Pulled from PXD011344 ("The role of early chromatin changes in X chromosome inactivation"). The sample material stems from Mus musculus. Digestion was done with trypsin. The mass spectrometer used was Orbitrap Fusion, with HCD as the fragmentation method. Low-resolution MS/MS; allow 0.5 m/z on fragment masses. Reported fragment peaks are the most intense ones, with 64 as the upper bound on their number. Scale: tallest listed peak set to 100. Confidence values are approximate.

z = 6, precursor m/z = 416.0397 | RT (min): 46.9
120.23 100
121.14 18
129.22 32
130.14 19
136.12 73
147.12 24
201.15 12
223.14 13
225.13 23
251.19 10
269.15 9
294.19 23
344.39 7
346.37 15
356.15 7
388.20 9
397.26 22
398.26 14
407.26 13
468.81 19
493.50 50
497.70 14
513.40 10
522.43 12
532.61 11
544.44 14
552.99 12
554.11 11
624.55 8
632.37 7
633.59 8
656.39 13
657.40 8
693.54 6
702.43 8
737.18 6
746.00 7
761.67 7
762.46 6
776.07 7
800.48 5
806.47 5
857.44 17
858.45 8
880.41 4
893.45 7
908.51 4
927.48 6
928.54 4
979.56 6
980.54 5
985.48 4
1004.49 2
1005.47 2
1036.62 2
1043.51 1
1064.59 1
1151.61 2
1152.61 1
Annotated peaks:
m/z 147.12: y(1) +K
m/z 294.19: y(2) +F
m/z 407.26: y(3) +L
m/z 346.37: y(5)++ +FH
m/z 806.47: y(6) +D
m/z 893.45: y(7) +S
m/z 129.22: y(1)-H2O
m/z 544.44: y(4) or y(9)++
m/z 120.23: immonium F
m/z 136.12: immonium Y
Match: FYSHMVRPGDLTGHSDFHLFK [secure]
Modifications: none; Monoisotopic mass: 2490.1903 Da; Explained intensity: 40%; Cleavages seen: 6 of 20; Source protein: Eukaryotic translation initiation factor 4E type 2 (Eif4e2, Q8BMB3); Location: 97-117; Organism: Mus musculus; Residues the ladder does not order: F1-H14, F17-H18